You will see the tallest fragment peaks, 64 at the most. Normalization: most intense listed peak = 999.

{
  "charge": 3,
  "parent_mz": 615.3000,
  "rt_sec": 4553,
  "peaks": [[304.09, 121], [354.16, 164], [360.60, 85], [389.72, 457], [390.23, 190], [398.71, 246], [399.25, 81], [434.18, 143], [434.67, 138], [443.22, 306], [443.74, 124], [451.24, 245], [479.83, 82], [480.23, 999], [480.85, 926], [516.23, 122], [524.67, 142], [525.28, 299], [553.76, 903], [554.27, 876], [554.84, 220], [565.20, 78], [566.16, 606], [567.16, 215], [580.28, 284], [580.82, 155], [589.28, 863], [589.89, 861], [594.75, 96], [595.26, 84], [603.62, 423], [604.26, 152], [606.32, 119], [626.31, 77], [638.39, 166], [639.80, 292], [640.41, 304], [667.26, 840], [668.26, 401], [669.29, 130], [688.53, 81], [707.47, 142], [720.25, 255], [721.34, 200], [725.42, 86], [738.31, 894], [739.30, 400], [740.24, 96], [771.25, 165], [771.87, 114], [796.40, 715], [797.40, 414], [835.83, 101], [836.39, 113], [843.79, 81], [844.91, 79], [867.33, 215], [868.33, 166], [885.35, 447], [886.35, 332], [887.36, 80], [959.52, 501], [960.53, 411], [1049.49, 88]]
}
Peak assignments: y2 at 304.09, y3-NH3 or y7-H2O^2 at 434.18, y7^2 at 443.22, y3 at 451.24, b6^2 at 480.23, y8^2 at 524.67, b2 at 525.28, b7^2 at 553.76, y4 at 566.16, y4 13C at 567.16, b8-H2O^2 at 580.28, b8^2 at 589.28, y10^2 at 603.62, b3 at 638.39, b9^2 at 639.80, y5 at 667.26, y5 13C at 668.26, b10-H2O^2 at 688.53, b4 at 725.42, y6 at 738.31, y6 13C at 739.30, b5 at 796.40, b5 13C at 797.40, b12^2 at 835.83, y7 at 885.35, b6 at 959.52
Peptide call: [TMTpro]-GYISAYFATDM[Oxidation]ER [almost certain]
Formula: C76[13C]7H123N17[15N]2O26S
Calculated mass: 1842.8783 Da
Error: -0.1 ppm
Intensity explained: 57%
Bonds covered: 11 of 12
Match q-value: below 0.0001
Stretches of unproven order: G1-Y2

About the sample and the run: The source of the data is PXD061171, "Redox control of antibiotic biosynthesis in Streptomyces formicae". Taxonomy: Streptomyces formicae. Experimental condition: material: whole-cell biomass; medium: SFM agar; time: 5 days growth. The proteins had been digested by trypsin. Fragmentation: CID; instrument: Orbitrap Eclipse. Fragments were measured at unit resolution, so match them within 0.5 m/z.